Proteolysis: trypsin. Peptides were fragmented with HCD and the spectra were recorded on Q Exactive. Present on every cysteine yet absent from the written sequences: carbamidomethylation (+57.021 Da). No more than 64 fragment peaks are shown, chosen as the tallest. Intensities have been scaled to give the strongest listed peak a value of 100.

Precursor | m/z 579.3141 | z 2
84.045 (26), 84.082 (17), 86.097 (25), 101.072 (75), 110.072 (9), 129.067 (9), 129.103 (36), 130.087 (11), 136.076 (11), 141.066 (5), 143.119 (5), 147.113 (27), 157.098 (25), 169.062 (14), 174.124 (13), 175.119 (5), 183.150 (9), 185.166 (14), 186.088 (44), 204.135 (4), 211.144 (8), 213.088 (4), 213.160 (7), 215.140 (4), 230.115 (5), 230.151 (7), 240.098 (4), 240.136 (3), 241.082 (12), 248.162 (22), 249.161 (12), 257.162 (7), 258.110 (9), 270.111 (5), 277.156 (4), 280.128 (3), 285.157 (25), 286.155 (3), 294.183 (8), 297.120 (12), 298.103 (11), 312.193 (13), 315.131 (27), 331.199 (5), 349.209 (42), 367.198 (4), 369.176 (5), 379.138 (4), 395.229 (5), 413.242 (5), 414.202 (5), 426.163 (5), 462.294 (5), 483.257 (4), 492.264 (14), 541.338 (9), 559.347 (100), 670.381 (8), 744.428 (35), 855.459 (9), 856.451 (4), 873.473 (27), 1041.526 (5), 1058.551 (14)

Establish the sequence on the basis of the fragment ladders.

The neutral mass is 1156.614 Da for the 2+ precursor at m/z 579.3141.

y ladder, starting at 19.018 for water plus a proton, read from the C-terminus:
y1 147.113: +128.095 = K
y2 248.162: +101.049 = T
y3 349.209: +101.047 = T
y4 462.294: +113.085 = L/I
y5 559.347: +97.053 = P
y7 744.428: +185.081 = possibly A + N, or G + Q
y8 873.473: +129.045 = E
y10 1058.551: +185.078 = possibly A + N, or G + Q
End of the y ladder to MH+: 99.07 = V

b ions: N-terminus first, starting mass one proton (1.007):
b(n) 157.098: +156.091 = possibly R, or G + V
b(n) 285.157: +128.059 = Q
b(n) 414.202: +129.045 = E

From b 157.098, y 1058.551 and the neutral mass: 57.02 = G

Combined: VGQE{185.081}PLTTK. These steps give only the mass of each gap. L is written for L/I.

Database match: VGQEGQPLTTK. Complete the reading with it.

Gap 185.081 -> GQ (185.080)
Peptide mass: 1156.609 Da (calculated).

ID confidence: 99%
Ions assigned: y1 at 147.113; y2 at 248.162; y3 at 349.209; y4 at 462.294; y5 at 559.347; y7 at 744.428; y8 at 873.473; y10 at 1058.551; b2 at 157.098; b3 at 285.157; b4 at 414.202; y1-NH3 at 130.087; y2-H2O at 230.151; y3-H2O at 331.199; y5-H2O at 541.338; y6-NH3 at 670.381; y8-H2O at 855.459; y8-NH3 at 856.451; y9-H2O++ at 492.264; y10-NH3 at 1041.526; a2 at 129.103; a3 at 257.162; int. PL-CO at 183.150; int. GQ at 186.088; int. PL at 211.144; int. LT at 215.140; int. QE-CO at 230.115; int. QE-H2O at 240.098; int. QE at 258.110; int. PLT-H2O at 294.183; int. GQE-H2O at 297.120; int. PLT at 312.193; int. GQE at 315.131; int. PLTT at 413.242; immonium E-H2O at 84.045; immonium K-NH3 at 84.082; immonium L/I at 86.097; immonium Q at 101.072